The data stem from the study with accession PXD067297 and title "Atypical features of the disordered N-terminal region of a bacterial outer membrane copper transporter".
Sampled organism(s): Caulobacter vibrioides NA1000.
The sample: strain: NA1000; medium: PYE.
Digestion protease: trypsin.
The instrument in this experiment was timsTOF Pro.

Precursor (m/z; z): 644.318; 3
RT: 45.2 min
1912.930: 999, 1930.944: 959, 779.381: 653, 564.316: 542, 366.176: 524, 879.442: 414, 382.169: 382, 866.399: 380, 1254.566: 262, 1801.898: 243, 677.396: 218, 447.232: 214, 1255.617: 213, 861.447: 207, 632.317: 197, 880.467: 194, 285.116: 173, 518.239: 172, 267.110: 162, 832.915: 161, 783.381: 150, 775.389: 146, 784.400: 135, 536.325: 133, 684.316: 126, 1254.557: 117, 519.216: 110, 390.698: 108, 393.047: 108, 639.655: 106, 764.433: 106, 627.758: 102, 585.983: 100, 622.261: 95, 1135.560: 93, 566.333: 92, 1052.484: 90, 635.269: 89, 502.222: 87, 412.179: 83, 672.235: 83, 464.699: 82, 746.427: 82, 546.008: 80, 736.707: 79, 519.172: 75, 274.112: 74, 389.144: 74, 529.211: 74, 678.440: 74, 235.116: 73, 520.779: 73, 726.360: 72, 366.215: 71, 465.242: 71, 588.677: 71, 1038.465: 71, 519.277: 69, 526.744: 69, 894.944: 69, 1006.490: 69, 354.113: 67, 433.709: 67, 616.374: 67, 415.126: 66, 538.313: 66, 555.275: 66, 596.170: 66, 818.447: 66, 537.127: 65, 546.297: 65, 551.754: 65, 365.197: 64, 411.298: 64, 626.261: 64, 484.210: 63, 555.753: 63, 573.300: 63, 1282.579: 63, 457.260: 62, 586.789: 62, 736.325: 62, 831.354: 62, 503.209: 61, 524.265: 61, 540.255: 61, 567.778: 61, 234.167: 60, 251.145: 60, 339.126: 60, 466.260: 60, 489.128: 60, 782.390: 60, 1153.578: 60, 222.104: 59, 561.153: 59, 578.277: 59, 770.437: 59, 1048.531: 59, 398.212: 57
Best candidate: EHVVVLSDWSFLHPHE [0.99]
Mods: none | Chemical formula: C90H127N23O25 | Theoretical neutral mass: 1929.9373 Da | Intensity explained: 51% | Stretches of unproven order: L12-H13, H15-E16
What each peak is:
* 285.116 = y2
* 382.169 = y3
* 632.317 = y5
* 779.381 = y6
* 866.399 = y7
* 433.709 = y7^2+
* 1052.484 = y8
* 526.744 = y8^2+
* 1254.557 = y10
* 684.316 = y11^2+
* 783.381 = y13^2+
* 832.915 = y14^2+
* 1801.898 = y15
* 267.110 = b2
* 366.176 = b3
* 465.242 = b4
* 564.316 = b5
* 677.396 = b6
* 764.433 = b7
* 879.442 = b8
* 775.389 = b13^2+
* 447.232 = b4-H2O
* 546.297 = b5-H2O
* 746.427 = b7-H2O
* 861.447 = b8-H2O
* 524.265 = b9-H2O^2+
* 567.778 = b10-H2O^2+
* 1930.944 = parent
* 235.116 = internal HP
* 389.144 = internal SDW